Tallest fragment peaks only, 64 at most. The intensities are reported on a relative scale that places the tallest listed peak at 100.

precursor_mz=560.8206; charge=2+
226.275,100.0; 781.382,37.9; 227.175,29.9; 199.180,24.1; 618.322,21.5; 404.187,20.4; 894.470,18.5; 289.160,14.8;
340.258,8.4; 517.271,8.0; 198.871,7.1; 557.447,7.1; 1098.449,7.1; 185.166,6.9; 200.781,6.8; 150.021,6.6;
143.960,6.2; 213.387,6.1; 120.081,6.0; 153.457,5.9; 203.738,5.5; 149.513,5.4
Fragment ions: 781.382: y7; 227.175: b2; 199.180: a2; 618.322: y6; 404.187: y4; 894.470: y8; 289.160: y3; 340.258: b3; 517.271: y5
Peptide: LLLYTLN[Deamidated]GGR [99%]
Modified residues: deamidation on N7
Share of listed intensity explained: 51%
Backbone bonds with an ion: 6 of 9
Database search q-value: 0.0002
Observed mass: 1119.627 Da
Residues the ladder does not order: G8-R10

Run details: Organisms in this study: Synechocystis sp. PCC 6803 and Chlamydomonas reinhardtii. Protein digestion was performed with trypsin. The experiment used HCD for fragmentation.